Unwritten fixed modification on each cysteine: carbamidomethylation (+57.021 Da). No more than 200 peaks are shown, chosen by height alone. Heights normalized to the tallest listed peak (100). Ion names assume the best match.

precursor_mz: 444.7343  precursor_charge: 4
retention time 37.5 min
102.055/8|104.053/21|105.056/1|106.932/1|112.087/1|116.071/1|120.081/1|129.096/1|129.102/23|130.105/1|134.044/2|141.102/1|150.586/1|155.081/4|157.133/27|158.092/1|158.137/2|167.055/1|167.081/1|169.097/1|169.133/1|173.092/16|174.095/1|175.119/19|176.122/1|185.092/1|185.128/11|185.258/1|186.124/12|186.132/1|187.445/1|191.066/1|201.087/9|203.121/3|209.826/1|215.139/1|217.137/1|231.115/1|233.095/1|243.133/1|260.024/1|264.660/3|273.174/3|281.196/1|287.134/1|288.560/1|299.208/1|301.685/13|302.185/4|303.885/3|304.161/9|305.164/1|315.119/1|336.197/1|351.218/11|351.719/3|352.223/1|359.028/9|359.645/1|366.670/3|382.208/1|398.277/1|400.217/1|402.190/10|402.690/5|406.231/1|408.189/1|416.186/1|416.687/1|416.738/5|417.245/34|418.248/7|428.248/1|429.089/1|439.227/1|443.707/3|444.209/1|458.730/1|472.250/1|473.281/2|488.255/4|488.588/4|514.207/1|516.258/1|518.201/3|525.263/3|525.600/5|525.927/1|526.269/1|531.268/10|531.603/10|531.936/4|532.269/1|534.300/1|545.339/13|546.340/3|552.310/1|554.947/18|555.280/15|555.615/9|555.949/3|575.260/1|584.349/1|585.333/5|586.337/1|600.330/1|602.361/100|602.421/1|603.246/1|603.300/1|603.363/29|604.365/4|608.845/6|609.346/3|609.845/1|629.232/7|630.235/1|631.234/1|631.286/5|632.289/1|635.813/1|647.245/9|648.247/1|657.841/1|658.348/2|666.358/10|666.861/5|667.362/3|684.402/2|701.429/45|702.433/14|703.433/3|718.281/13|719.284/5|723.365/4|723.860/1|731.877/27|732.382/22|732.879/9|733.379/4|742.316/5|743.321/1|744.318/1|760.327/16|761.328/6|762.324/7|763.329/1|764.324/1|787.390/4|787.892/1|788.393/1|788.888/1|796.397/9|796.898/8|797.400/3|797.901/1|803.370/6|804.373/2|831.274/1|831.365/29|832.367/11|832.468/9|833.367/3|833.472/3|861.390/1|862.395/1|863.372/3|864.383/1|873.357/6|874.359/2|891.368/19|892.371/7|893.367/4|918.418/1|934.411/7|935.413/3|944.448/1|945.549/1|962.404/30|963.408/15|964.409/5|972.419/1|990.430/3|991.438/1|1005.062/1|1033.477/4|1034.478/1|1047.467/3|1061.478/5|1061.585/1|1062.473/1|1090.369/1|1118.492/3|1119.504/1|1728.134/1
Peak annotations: 175.119 -> y1; 304.161 -> y2; 417.245 -> y3; 545.339 -> y4; 273.174 -> y4++; 602.361 -> y5; 301.685 -> y5++; 701.429 -> y6; 351.218 -> y6++; 832.468 -> y7; 416.738 -> y7++; 945.549 -> y8; 473.281 -> y8++; 608.845 -> y10++; 406.231 -> y10+++; 666.358 -> y11++; 731.877 -> y12++; 488.255 -> y12+++; 796.397 -> y13++; 531.268 -> y13+++; 554.947 -> y14+++; 185.128 -> b2; 831.365 -> b7; 416.186 -> b7++; 944.448 -> b8; 158.092 -> y1-NH3; 287.134 -> y2-NH3; 400.217 -> y3-NH3; 264.660 -> y4-NH3++; 584.349 -> y5-H2O; 585.333 -> y5-NH3; 684.402 -> y6-NH3; 600.330 -> y10-NH3++; 657.841 -> y11-NH3++; 723.365 -> y12-NH3++; 787.390 -> y13-H2O++; 157.133 -> a2; 803.370 -> a7; 173.092 -> internal AE-CO; 186.124 -> internal GK; 201.087 -> internal AE; 203.121 -> internal MV-CO; 215.139 -> internal LE-CO; 231.115 -> internal MV; 243.133 -> internal LE; 299.208 -> internal GKL; 398.277 -> internal VGKL; 428.248 -> internal GKLE; 516.258 -> internal RDLM; 518.201 -> internal MDRD; 102.055 -> immonium E; 104.053 -> immonium M; 112.087 -> immonium R-NH3; 105.056 -> immonium M iso1; 158.137 -> a2 iso1; 174.095 -> internal AE-CO iso1; 176.122 -> y1 iso1; 186.132 -> b2 iso1; 302.185 -> y5++ iso1; 305.164 -> y2 iso1; 351.719 -> y6++ iso1; 352.223 -> y6++ iso2; 416.687 -> b7++ iso1; 418.248 -> y3 iso1; 488.588 -> y12+++ iso1; 531.603 -> y13+++ iso1; 531.936 -> y13+++ iso2; 532.269 -> y13+++ iso3; 546.340 -> y4 iso1; 555.280 -> y14+++ iso1; 555.615 -> y14+++ iso2; 555.949 -> y14+++ iso3; 586.337 -> y5-NH3 iso1; 609.346 -> y10++ iso1; 609.845 -> y10++ iso2; 666.861 -> y11++ iso1; 667.362 -> y11++ iso2; 702.433 -> y6 iso1; 703.433 -> y6 iso2; 723.860 -> y12-NH3++ iso1; 732.382 -> y12++ iso1; 732.879 -> y12++ iso2; 733.379 -> y12++ iso3; 787.892 -> y13-H2O++ iso1; 788.393 -> y13-H2O++ iso2; 788.888 -> y13-H2O++ iso3; 796.898 -> y13++ iso1; 797.400 -> y13++ iso2; 797.901 -> y13++ iso3; 804.373 -> a7 iso1; 832.367 -> b7 iso1; 833.367 -> b7 iso2; 833.472 -> y7 iso1
Candidate: LAEMDRDLMVGKLER [99%]
Molecular formula: C74H130N22O24S2 | Cleavages seen: 13 of 14 | Protein match: Protein LZIC (LZIC, Q8WZA0) | Position in protein: 110-124 | Order not fixed by the main ion series: R6-D7

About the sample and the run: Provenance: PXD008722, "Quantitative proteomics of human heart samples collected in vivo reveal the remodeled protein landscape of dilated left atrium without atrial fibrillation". The sample was sourced from Homo sapiens. Experimental condition: material: right atrium biopsy; clinical group: mitral valve regurgitation; fraction: 1. Proteins were subjected to digestion with trypsin. The instrument in this experiment was Q Exactive; ions were fragmented by HCD.